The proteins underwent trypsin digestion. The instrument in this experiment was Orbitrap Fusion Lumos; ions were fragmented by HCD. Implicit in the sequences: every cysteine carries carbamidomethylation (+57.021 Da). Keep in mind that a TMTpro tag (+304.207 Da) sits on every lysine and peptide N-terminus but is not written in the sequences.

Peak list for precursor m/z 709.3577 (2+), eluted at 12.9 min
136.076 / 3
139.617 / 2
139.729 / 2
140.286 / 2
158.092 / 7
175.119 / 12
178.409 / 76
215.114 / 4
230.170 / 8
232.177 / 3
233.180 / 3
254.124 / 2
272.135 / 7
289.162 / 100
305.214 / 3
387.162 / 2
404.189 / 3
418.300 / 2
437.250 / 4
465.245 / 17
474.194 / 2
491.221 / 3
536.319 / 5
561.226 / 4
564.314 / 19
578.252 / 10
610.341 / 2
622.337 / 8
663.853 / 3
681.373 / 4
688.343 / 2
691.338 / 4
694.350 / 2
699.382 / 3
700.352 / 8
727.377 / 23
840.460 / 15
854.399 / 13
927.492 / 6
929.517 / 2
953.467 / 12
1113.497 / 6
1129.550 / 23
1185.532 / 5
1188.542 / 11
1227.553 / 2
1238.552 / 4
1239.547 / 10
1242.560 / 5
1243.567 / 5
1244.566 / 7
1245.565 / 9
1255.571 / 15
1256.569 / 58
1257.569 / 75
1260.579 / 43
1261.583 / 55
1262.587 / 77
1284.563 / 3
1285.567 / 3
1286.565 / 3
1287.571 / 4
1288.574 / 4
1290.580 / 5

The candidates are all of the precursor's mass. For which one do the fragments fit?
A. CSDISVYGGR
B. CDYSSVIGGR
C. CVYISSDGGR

Candidate C, CVYISSDGGR. Matches (b and y ions) = 5 for A, 5 for B and 14 for C.

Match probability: 99%
Annotated peaks:
136.076  imm Y
158.092  y1-NH3
175.119  y1
215.114  y2-NH3
272.135  y3-NH3
289.162  y3
305.214  cleaved tag
387.162  y4-NH3
404.189  y4
437.250  a1
465.245  b1
474.194  y5-NH3
491.221  y5
536.319  a2
561.226  y6-NH3
564.314  b2
578.252  y6
691.338  y7
699.382  a3
700.352  parent-H2O 2+
727.377  b3
840.460  b4
854.399  y8
927.492  b5
953.467  y9
1129.550  b7